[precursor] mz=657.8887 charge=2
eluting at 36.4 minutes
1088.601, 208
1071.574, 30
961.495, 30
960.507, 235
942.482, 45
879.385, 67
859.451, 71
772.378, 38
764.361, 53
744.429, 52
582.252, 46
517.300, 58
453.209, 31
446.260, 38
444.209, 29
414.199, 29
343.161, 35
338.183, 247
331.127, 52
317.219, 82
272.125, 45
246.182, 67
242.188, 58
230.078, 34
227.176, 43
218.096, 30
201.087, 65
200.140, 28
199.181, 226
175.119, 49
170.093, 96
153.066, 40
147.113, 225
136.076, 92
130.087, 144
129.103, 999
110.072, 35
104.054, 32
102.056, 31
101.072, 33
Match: LLKTDNLAEAVK (confidence 99%)
Mods: none; Chemical formula: C58H103N15O19; Calculated monoisotopic mass: 1313.7555 Da; Precursor error: +5.6 ppm; Backbone bonds with an ion: 9 of 11
Peak assignments: immonium E 102.06 | y1-18 129.10 | y1-17 130.09 | y1 147.11 | a2 199.18 | b2 227.18 | y2 246.18 | internal AEA 272.13 | y3 317.22 | internal TDN 331.13 | internal DNL 343.16 | internal DNLA 414.20 | internal TDNL 444.21 | y4 446.26 | y5 517.30 | y7 744.43 | y8 859.45 | y9-18 942.48 | y9 960.51 | y10-17 1071.57 | y10 1088.60

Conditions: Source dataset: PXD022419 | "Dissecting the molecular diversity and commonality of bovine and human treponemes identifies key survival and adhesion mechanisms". Sample details: organism: Treponema sp. T19; material: cell pellet. Protease: trypsin. Spectra from Q Exactive.